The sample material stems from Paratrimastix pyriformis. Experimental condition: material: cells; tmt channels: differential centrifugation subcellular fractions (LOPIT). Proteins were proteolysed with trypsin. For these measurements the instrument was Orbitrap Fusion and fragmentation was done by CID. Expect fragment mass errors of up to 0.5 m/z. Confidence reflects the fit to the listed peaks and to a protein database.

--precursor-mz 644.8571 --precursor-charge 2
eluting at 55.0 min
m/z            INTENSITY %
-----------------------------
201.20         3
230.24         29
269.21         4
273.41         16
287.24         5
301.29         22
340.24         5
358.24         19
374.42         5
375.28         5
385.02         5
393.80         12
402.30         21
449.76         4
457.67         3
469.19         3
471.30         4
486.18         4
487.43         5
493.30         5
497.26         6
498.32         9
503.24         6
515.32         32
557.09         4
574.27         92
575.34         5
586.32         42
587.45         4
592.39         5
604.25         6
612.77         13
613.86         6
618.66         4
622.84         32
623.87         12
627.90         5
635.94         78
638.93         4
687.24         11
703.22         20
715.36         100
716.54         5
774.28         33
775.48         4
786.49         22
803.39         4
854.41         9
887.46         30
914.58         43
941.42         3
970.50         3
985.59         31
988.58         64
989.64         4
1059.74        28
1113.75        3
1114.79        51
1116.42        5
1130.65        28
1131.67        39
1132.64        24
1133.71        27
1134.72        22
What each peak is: 287.24 y2-NH3+, 301.29 b1+, 358.24 y3-NH3+, 374.42 a2+, 375.28 y3+, 402.30 b2+, 487.43 a3+, 498.32 b3-NH3+, 503.24 y4+, 515.32 b3+, 574.27 y5+, 575.34 y5+ isotope, 635.94 parent-H2O++, 715.36 b5+, 716.54 b5+ isotope, 774.28 y7+, 786.49 b6+, 887.46 y8+, 914.58 b7+, 970.50 y9-H2O+, 985.59 b8+, 988.58 y9+, 989.64 y9+ isotope, 1114.79 b9+
Proposed peptide: [TMT6plex]-ATLQ[Deamidated]AAQAER 75%; alternatively [TMT6plex]-ATLAQ[Deamidated]AQAER 20%
Measured neutral mass: 1287.700 Da